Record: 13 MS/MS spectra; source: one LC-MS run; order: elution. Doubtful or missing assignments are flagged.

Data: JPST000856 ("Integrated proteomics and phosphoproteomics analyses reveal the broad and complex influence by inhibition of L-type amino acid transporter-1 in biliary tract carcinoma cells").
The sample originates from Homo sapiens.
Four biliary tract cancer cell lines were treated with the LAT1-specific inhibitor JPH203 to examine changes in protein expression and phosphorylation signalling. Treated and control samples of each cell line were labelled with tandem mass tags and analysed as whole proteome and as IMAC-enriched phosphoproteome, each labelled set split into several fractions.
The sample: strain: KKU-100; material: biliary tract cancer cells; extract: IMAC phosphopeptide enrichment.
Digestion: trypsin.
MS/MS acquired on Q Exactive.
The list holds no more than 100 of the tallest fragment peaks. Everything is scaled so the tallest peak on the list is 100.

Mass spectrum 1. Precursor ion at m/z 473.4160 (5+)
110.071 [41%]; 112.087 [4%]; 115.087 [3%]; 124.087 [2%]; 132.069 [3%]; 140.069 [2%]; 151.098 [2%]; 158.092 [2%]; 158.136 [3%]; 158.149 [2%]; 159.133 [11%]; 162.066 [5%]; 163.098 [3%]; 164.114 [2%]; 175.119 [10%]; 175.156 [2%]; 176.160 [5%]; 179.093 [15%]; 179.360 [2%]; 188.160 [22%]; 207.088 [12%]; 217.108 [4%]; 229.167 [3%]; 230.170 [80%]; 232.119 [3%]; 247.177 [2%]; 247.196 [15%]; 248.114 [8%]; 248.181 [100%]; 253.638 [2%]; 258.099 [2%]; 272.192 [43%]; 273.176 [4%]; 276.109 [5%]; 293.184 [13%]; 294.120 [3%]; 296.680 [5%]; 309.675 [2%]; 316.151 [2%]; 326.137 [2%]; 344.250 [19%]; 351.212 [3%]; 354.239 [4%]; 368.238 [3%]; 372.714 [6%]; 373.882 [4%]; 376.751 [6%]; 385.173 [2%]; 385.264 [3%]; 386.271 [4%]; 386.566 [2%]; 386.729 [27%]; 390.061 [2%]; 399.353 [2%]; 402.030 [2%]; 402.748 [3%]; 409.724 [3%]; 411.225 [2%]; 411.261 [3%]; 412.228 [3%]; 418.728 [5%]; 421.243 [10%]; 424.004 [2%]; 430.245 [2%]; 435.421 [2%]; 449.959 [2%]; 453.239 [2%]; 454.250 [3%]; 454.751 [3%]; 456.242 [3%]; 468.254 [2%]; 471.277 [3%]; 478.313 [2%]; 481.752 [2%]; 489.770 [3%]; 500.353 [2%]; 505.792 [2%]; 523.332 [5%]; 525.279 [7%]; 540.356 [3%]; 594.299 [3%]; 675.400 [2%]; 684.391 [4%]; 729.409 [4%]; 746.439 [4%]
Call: not identified

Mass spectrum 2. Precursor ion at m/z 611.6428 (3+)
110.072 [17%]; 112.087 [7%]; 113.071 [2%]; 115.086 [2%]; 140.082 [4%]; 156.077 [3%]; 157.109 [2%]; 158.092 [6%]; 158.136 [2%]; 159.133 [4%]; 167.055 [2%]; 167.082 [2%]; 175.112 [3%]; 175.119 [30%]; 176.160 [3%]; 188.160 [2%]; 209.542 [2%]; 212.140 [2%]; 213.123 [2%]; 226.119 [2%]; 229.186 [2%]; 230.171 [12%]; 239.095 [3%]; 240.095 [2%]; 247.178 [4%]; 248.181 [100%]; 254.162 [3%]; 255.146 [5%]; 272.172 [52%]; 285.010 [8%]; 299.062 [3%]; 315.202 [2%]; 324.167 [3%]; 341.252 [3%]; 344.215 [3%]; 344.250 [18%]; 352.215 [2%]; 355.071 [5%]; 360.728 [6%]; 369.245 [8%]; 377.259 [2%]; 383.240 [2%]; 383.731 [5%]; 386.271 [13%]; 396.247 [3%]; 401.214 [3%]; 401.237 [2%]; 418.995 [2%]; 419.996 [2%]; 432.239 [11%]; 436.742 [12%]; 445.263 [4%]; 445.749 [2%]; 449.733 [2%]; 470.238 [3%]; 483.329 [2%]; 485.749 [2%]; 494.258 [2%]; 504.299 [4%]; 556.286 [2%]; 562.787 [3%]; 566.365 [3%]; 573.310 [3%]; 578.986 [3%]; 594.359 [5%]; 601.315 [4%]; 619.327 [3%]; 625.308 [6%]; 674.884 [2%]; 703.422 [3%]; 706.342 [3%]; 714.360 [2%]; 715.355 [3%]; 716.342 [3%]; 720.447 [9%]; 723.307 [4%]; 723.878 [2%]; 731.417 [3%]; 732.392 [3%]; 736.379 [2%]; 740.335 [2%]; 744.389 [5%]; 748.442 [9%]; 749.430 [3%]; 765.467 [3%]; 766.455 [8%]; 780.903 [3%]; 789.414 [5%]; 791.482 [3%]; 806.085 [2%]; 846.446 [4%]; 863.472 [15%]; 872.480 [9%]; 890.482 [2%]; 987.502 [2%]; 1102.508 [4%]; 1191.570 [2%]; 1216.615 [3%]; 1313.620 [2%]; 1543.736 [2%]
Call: unassigned

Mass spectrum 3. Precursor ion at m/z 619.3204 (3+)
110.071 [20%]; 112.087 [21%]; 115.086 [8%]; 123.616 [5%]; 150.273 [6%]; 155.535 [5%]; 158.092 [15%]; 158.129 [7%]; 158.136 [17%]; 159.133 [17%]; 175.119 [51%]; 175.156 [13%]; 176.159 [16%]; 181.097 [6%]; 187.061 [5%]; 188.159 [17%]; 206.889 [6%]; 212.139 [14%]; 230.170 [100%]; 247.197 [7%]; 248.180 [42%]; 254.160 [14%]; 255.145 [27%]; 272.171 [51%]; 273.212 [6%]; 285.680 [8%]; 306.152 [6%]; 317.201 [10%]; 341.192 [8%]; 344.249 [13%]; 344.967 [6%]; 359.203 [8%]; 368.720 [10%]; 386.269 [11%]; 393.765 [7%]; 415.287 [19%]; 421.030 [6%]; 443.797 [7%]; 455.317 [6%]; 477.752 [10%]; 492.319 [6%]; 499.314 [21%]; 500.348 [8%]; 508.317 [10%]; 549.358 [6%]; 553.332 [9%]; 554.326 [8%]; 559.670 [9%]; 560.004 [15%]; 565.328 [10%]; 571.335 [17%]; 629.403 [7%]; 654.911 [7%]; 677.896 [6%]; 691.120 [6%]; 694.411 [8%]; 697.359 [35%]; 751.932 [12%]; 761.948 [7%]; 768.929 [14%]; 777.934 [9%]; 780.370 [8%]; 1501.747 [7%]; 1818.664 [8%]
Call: unidentified

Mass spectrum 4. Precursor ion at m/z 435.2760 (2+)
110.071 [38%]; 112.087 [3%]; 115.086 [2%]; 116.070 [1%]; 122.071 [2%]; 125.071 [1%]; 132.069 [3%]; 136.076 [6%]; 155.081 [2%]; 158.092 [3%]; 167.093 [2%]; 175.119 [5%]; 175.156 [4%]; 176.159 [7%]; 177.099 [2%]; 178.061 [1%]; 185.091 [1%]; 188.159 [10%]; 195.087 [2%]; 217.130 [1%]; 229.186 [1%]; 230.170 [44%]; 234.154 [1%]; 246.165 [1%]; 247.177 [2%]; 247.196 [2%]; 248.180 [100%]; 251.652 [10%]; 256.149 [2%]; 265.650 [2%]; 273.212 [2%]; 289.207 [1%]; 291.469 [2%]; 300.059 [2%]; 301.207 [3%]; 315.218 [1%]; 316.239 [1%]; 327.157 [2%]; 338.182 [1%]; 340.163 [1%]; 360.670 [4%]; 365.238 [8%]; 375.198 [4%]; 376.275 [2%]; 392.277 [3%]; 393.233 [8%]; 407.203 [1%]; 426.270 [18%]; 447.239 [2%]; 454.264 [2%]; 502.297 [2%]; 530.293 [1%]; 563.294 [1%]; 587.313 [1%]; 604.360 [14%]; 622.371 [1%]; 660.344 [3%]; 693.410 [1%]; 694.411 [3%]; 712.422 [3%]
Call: no peptide assigned

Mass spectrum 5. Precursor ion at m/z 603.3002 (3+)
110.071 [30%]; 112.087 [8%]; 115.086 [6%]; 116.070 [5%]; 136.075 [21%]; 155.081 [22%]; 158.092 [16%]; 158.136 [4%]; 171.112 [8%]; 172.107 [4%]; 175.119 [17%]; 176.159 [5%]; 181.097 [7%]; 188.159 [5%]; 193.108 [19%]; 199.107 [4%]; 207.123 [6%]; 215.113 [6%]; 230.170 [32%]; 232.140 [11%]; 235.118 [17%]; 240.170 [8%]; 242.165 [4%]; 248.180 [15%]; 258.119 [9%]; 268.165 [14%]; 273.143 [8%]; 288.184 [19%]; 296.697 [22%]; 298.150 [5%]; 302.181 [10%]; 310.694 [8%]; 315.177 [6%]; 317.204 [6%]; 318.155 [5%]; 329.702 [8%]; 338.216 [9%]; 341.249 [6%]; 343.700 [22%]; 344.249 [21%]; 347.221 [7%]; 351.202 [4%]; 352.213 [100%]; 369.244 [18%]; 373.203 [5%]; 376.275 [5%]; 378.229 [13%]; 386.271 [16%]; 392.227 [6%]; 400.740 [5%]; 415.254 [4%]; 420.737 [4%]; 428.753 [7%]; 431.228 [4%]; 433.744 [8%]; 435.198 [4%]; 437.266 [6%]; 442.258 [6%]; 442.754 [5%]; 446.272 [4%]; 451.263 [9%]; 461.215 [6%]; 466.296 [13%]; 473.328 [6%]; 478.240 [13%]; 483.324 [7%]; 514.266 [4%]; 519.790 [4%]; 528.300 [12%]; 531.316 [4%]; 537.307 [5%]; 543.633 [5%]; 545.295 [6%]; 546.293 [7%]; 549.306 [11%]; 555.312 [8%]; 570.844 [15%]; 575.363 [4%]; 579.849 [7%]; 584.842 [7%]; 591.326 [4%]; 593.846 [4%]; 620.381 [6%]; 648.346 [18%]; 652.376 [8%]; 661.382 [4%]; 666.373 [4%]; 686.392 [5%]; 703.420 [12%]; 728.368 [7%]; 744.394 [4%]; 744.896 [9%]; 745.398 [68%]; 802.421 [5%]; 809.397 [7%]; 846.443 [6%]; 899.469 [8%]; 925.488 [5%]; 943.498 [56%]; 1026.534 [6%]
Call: unassigned

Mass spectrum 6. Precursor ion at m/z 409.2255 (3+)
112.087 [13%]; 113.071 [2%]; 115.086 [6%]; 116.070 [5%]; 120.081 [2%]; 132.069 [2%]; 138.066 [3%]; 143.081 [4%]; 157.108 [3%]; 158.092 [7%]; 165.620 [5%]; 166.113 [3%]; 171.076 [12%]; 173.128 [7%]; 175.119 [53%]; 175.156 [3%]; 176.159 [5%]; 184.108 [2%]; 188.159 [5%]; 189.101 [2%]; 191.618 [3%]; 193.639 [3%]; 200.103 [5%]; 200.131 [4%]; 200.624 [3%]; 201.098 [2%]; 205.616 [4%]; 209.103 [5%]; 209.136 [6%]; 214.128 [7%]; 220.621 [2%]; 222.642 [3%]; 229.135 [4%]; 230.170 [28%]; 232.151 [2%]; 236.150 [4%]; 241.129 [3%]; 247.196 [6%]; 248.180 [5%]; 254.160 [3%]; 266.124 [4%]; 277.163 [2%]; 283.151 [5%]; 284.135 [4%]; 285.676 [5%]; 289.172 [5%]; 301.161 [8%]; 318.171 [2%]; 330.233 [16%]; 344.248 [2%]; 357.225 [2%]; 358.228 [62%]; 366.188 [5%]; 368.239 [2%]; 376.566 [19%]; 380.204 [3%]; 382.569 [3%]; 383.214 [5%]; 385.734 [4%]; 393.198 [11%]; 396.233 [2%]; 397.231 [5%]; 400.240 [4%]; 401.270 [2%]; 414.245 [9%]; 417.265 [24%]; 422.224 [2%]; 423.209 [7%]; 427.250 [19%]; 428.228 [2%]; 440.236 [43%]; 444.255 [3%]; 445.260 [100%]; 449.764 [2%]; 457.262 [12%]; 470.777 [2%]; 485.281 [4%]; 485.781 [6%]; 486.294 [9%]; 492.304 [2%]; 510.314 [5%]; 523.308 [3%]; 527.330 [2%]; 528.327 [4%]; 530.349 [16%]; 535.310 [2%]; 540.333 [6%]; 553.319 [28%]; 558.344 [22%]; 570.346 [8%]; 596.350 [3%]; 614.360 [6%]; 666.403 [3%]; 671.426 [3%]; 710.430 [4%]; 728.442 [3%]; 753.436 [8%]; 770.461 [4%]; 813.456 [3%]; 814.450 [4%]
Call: (+229.16)-QSLLGS(+79.97)RR - firm, 98%
Marked peaks:
imm R-NH3	112.087
y1-H2O	157.108
y1-NH3	158.092
y2++	166.113
y1	175.119
y3-H3PO4++	200.624
y4-H3PO4++	229.135
cleaved tag	230.170
y5-H3PO4++	285.676
a1	330.233
b1	358.228
precursor-H3PO4+++	376.566
y7-H3PO4++	385.734
y3-H3PO4	400.240
a2	417.265
b2-H2O	427.250
b2	445.260
y4-H3PO4	457.262
a3	530.349
b3-H2O	540.333
b3	558.344
y5-H3PO4	570.346
b4	671.426
y7-H3PO4	770.461

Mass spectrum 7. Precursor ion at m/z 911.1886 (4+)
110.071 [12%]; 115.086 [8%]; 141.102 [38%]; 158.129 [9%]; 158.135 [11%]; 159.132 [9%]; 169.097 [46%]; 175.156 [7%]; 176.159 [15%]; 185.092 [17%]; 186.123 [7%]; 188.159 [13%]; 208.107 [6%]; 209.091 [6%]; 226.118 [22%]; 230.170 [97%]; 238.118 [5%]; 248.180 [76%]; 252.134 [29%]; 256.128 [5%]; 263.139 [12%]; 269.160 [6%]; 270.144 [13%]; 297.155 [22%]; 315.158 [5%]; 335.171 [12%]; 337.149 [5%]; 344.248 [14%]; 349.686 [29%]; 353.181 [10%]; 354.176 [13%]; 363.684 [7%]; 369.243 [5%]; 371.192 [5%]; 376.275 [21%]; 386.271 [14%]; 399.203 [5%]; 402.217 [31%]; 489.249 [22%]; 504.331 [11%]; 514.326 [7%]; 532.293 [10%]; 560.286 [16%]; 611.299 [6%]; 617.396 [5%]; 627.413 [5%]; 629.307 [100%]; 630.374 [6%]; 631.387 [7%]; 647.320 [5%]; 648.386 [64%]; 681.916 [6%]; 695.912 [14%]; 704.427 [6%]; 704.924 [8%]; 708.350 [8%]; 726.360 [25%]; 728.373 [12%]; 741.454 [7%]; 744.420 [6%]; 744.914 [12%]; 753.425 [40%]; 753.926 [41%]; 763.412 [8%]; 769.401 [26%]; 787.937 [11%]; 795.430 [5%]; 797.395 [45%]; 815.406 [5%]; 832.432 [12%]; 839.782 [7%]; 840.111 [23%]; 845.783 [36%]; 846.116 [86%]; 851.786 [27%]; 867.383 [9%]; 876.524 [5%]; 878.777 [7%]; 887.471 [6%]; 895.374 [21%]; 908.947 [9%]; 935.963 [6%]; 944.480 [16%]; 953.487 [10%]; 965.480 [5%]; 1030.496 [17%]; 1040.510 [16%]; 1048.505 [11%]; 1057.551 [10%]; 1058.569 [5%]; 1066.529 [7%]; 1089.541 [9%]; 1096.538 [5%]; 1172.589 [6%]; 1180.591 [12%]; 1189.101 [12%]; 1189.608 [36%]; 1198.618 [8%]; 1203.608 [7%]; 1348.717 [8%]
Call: no reliable match

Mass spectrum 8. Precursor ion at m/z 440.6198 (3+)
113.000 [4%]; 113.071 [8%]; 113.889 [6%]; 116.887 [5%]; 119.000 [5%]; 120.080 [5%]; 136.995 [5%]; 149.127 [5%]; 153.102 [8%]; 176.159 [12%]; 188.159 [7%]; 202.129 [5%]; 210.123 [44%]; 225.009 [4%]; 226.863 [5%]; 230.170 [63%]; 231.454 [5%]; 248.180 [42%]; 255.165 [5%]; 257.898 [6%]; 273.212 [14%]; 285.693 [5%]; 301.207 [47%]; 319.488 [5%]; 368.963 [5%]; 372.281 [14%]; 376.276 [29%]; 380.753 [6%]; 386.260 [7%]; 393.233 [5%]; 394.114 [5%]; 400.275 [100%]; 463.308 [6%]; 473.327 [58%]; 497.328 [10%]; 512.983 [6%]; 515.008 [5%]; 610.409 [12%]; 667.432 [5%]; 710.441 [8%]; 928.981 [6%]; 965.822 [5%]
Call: no peptide assigned

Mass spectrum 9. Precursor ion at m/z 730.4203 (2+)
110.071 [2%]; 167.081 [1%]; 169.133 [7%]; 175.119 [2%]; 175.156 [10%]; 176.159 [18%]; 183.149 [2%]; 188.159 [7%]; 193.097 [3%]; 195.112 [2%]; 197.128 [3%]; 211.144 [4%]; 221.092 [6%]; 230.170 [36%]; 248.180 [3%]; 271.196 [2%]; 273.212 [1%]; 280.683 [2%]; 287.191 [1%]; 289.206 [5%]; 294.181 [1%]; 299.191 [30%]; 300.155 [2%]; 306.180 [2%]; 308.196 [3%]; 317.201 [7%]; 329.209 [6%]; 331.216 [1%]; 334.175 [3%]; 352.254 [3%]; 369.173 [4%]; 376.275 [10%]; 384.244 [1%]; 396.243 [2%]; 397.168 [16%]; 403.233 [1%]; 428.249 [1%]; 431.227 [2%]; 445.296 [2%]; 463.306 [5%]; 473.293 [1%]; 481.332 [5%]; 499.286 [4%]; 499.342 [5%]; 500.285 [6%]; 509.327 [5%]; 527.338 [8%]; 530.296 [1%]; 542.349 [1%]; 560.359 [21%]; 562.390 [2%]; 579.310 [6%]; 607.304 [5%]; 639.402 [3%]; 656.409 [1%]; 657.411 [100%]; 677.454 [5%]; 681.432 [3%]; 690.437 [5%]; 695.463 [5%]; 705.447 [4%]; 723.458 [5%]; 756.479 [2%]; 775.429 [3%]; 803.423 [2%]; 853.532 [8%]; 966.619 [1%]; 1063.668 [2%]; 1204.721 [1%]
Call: no reliable match

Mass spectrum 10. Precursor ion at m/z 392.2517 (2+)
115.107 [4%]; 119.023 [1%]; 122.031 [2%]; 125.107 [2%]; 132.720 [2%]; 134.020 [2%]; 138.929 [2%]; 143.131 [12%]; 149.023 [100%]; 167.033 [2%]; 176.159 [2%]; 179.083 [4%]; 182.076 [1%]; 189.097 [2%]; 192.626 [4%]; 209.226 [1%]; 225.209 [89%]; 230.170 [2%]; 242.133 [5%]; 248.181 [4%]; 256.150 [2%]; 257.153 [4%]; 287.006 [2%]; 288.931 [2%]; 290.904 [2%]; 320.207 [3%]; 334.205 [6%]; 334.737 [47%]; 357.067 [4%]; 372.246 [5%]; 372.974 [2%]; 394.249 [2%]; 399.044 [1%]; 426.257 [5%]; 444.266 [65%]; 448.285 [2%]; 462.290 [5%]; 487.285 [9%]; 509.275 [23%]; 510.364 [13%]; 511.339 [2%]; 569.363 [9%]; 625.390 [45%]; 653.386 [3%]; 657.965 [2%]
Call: no confident match

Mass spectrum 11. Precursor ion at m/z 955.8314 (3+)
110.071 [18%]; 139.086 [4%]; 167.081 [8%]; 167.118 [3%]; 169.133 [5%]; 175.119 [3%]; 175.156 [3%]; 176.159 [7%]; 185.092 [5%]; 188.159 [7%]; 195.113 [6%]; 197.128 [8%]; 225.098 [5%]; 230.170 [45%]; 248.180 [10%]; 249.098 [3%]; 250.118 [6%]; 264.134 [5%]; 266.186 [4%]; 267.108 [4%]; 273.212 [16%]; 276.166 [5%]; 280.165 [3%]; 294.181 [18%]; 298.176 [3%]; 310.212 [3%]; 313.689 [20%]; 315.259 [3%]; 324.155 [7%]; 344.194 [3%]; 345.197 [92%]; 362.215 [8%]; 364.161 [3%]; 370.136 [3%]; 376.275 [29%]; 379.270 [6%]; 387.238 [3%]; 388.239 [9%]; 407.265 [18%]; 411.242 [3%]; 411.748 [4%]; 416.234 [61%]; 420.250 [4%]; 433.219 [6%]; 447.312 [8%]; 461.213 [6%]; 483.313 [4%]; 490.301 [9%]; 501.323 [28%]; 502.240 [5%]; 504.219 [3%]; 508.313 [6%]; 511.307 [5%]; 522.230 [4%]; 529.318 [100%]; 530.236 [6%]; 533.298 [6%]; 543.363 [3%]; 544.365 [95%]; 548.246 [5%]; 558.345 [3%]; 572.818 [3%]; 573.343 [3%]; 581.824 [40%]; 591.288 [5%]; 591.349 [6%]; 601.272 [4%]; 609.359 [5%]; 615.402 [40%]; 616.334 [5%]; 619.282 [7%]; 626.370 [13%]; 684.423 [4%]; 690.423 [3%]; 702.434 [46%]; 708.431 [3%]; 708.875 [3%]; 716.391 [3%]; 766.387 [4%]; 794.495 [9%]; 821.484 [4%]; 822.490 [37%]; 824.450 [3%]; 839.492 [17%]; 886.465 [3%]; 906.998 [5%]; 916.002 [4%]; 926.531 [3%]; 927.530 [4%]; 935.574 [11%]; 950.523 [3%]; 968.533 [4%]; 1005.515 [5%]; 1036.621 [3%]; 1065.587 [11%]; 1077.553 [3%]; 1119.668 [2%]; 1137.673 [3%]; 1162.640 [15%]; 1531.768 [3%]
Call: no peptide assigned

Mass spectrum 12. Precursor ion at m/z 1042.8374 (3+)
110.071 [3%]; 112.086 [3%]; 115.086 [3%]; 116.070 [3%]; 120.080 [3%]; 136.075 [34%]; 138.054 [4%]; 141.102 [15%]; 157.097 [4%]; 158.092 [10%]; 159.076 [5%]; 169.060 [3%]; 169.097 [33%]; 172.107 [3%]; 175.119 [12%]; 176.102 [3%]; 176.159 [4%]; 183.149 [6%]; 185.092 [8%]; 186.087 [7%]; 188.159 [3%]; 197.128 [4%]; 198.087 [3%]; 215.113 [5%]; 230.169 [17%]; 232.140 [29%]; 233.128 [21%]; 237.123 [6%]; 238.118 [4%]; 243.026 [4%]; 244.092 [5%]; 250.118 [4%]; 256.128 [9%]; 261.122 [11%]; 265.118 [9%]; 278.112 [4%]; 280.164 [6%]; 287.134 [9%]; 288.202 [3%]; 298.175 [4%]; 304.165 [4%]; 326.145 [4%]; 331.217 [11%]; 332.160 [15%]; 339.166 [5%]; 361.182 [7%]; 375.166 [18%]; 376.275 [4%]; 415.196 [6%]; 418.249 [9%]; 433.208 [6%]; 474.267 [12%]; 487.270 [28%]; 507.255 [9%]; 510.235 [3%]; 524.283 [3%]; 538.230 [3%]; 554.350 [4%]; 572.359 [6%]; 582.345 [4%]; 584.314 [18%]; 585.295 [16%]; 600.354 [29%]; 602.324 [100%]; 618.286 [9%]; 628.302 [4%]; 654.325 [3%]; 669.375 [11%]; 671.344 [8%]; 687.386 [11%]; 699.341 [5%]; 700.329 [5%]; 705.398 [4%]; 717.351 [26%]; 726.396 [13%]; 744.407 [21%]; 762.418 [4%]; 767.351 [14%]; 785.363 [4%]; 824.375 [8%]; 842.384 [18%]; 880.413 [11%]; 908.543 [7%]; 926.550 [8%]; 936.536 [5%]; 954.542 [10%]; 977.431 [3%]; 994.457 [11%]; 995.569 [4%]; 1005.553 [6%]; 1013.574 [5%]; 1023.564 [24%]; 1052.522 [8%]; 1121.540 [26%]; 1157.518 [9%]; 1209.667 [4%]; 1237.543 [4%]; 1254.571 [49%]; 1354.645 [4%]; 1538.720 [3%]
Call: unassigned

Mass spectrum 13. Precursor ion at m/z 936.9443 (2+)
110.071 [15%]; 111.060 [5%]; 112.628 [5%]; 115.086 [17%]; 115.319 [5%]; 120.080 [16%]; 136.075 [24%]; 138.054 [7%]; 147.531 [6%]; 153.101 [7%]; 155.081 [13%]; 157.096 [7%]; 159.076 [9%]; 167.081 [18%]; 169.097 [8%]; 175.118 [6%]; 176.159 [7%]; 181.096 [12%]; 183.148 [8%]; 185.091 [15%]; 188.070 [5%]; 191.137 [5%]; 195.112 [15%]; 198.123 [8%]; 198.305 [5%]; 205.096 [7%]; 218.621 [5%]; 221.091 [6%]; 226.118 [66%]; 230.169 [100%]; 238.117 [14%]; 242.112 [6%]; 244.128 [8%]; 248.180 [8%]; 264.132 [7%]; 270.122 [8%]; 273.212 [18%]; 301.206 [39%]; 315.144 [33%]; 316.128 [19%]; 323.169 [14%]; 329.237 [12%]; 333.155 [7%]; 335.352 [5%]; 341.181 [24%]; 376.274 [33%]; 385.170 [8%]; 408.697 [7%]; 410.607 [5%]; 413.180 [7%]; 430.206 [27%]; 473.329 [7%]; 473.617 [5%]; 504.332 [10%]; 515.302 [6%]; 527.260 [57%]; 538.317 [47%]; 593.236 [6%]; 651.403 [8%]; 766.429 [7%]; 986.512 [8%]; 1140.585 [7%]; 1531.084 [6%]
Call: (+229.16)-APGT(+79.97)PTYSYVPPQW - fair, 70%; (+229.16)-APGTPTYS(+79.97)YVPPQW - speculative, 15%; (+229.16)-APGTPT(+79.97)YSYVPPQW - speculative, 5%
Marked peaks (top candidate):
imm Y	136.075
y1	205.096
cleaved tag	230.169
a1	273.212
b1	301.206
y2-H2O	315.144
y2-NH3	316.128
internal PPQ	323.169
y2	333.155
y3-NH3	413.180
y3	430.206
y4	527.260
b4-H3PO4	538.317
b8-H3PO4	986.512